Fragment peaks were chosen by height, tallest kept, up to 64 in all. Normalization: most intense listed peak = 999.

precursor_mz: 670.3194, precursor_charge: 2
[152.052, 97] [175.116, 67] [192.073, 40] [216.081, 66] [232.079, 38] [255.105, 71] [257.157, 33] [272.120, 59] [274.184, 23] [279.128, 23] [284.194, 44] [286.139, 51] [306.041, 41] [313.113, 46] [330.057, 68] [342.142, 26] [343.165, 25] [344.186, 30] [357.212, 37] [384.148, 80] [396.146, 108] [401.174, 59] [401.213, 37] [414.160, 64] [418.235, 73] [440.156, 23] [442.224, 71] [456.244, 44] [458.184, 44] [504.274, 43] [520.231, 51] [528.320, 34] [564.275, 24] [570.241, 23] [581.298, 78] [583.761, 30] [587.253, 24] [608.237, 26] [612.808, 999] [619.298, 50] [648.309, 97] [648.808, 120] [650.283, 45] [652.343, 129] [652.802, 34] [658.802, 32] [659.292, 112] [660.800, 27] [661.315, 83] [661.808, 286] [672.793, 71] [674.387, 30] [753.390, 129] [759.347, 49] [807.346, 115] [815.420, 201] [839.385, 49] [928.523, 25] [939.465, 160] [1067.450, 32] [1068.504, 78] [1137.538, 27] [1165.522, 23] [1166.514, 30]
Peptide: DREWTAYGSVR
Estimated probability: 99%
Other contenders: nothing close
Modifications: none
Monoisotopic mass: 1338.6317 Da
Precursor mass error: -5.5 ppm
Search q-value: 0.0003
Organism: Pseudomonas phage
Ions assigned: 175.12 y1+ | 255.11 b2-NH3+ | 257.16 y2-NH3+ | 274.18 y2+ | 344.19 y3-NH3+ | 384.15 b3-NH3+ | 401.17 b3+ | 401.21 y4-NH3+ | 418.24 y4+ | 564.28 y5-NH3+ | 570.24 b4-NH3+ | 581.30 y5+ | 587.25 b4+ | 612.81 y10++ | 652.34 y6+ | 661.32 precursor-H2O++ | 661.81 precursor-NH3++ | 753.39 y7+ | 759.35 b6+ | 939.47 y8+ | 1068.50 y9+ | 1165.52 b10+

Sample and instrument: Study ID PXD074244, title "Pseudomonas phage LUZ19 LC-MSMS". The sample was taken from Pseudomonas phage LUZ19. Proteomic characterisation of purified virions of the lytic Pseudomonas aeruginosa phage LUZ19, done alongside cryo-electron microscopy of the virion structure and cryo-electron tomography of its attachment to host cells. A single sample was analysed to identify the virion proteins. SDT buffer lysis (SDS, DTT, 95°C), FASP trypsin digestion; nanoLC on Acclaim PepMap C18 (100 min gradient) with Impact II QTOF, CaptiveSpray nanoBooster, data-dependent CID MS/MS. The digestion used trypsin. Recorded on impact II.